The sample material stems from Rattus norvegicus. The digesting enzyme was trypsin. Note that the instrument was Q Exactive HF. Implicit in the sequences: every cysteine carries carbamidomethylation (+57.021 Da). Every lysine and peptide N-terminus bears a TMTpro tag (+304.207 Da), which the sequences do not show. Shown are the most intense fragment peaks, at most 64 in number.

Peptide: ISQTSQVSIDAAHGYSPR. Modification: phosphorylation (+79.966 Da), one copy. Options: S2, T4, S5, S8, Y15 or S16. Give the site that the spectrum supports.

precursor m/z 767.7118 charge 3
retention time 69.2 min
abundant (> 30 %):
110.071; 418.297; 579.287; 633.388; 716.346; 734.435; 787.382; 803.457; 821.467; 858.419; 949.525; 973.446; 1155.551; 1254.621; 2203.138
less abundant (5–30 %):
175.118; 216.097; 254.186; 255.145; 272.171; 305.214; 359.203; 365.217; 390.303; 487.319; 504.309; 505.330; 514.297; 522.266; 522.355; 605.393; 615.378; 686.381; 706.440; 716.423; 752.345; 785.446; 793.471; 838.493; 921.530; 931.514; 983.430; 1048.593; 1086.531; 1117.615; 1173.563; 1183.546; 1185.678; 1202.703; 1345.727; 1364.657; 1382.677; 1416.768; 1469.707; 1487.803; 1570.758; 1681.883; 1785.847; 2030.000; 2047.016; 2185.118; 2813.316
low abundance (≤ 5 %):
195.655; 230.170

Fits S8, not S5: b5 at 821.467, b6 at 949.525 and b7 at 1048.593. Checked against b4 at 734.435, b5 at 821.467 and b6 at 949.525: S8 fits, no fit for T4. The modification must be on S8, not on S2, to fit b3 at 633.388, b4 at 734.435 and b6 at 949.525. Site: S8. Peptide: ISQTSQVS[Phospho]IDAAHGYSPR.

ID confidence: almost certain, 99%
Marked peaks: imm. H = 110.071 | y1 = 175.118 | int SQ = 216.097 | y2-NH3 = 255.145 | y2 = 272.171 | whole tag = 305.214 | y3 = 359.203 | a1 = 390.303 | b1 = 418.297 | b2-H2O = 487.319 | b2 = 505.330 | y4 = 522.266 | y5 = 579.287 | a3 = 605.393 | b3-H2O = 615.378 | b3 = 633.388 | a4 = 706.440 | y6 = 716.346 | b4-H2O = 716.423 | b4 = 734.435 | y7 = 787.382 | a5 = 793.471 | b5-H2O = 803.457 | b5 = 821.467 | y8 = 858.419 | a6 = 921.530 | b6-H2O = 931.514 | b6 = 949.525 | y9 = 973.446 | b7 = 1048.593 | y10 = 1086.531 | b8-H3PO4 = 1117.615 | y11-H3PO4 = 1155.551 | y12-H3PO4 = 1254.621 | b10-H3PO4 = 1345.727 | y13-H3PO4 = 1382.677 | b11-H3PO4 = 1416.768 | y14-H3PO4 = 1469.707 | b12-H3PO4 = 1487.803 | y15-H3PO4 = 1570.758 | b14-H3PO4 = 1681.883 | y17-H3PO4 = 1785.847